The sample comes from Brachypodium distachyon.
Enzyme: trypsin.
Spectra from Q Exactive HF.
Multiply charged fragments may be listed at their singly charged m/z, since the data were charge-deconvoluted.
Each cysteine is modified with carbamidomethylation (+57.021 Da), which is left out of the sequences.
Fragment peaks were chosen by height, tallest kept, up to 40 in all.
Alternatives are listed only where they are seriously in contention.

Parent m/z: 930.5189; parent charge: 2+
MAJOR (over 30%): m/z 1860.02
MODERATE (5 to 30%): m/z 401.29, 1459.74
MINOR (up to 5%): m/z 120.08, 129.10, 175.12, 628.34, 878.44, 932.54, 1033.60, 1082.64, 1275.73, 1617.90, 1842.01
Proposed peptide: LEGEREITLGFVDLLR 0.90
Monoisotopic mass: 1859.0153 Da; Precursor mass error: +4.3 ppm; Matched intensity: 92%; Backbone bonds with an ion: 5 of 15; Measured neutral mass: 1859.023 Da; Order not shown by the fragments: L1-E2, G3-R5, E6-I7, T8-D13
Interpreted peaks:
175.12 → y1+ +R
401.29 → y3+ +LL
1033.60 → y9+
1275.73 → y11+ +EI
1617.90 → y14+ +GER
1459.74 → b13+
1860.02 → precursor+
120.08 → Imm-F